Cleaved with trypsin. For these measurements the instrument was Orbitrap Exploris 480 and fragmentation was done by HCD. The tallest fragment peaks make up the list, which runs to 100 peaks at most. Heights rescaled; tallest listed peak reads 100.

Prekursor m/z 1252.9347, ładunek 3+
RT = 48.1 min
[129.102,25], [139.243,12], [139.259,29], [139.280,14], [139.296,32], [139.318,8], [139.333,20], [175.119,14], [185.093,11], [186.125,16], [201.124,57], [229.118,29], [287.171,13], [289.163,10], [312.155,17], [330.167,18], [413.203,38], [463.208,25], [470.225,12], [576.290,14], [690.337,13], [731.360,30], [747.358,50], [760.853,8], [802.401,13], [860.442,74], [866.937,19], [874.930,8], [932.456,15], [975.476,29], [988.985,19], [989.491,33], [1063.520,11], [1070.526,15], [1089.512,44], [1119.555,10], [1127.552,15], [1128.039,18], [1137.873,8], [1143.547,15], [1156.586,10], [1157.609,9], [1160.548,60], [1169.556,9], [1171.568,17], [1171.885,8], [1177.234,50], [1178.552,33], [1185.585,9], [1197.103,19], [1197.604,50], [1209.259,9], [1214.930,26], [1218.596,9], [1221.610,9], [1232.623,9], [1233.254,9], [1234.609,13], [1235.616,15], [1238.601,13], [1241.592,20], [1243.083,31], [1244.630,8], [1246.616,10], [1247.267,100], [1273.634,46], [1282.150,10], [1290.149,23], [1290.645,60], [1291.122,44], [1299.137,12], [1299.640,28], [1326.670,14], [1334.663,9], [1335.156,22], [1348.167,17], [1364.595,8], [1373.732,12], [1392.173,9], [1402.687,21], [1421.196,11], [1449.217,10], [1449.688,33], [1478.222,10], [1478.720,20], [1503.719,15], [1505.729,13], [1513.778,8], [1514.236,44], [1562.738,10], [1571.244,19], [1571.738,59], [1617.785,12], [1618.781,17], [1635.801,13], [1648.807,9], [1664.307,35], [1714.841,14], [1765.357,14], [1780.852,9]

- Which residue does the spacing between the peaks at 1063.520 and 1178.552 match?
  Gap: 115.032 | Match: aspartate (D) | Residue mass: 115.027

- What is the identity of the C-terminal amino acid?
  R, that is, arginine.

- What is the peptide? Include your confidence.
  {"DITTGKDANFDADRLVMLYNTELANDLGNLC(+71.04)NR": "probable, 90%"}

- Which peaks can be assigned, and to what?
  175.12: y1 +R | 289.16: y2 +N | 463.21: y3 +C(+71.04) | 576.29: y4 +L | 690.34: y5 +N | 747.36: y6 +G | 860.44: y7 +L | 975.48: y8 +D | 1089.51: y9 +N | 1160.55: y10 +A | 1273.63: y11 +L | 1402.69: y12 +E | 1503.72: y13 +T | 1617.79: y14 +N | 1780.85: y15 +Y | 1197.10: y20²⁺ | 1290.15: y22²⁺ +AD | 1421.20: y24²⁺ +FD | 1478.22: y25²⁺ +N | 1571.24: y27²⁺ +DA | 229.12: b2 +DI | 330.17: b3 +T | 731.36: b7 | 802.40: b8 +A | 1063.52: b10 +NF | 1178.55: b11 +D | 1364.60: b13 +AD | 760.85: b14²⁺ +R | 866.94: b16²⁺ +LV | 932.46: b17²⁺ +M | 988.99: b18²⁺ +L | 1070.53: b19²⁺ +Y | 1127.55: b20²⁺ +N | 1299.14: b23²⁺ +TEL | 1334.66: b24²⁺ +A | 1505.73: b27²⁺ +NDL | 1562.74: y27-NH3²⁺ | 312.16: b3-H2O | 413.20: b4-H2O | 470.23: b5-H2O | 1714.84: b16-H2O | 1169.56: b21-NH3²⁺ | 201.12: a2 | 1247.27: parent-NH3³⁺ | 186.13: GK internal | 287.17: TGK internal | 989.49: b18²⁺ isotope | 1197.60: y20²⁺ isotope | 1290.65: y22²⁺ isotope | 1299.64: b23²⁺ isotope | 1335.16: b24²⁺ isotope | 1478.72: y25²⁺ isotope | 1571.74: y27²⁺ isotope | 1618.78: y14 isotope

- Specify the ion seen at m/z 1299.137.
  Peak at m/z 1299.137, assigned b23²⁺: the first 23 residues (DITTGKDANFDADRLVMLYNTEL), charge 2+.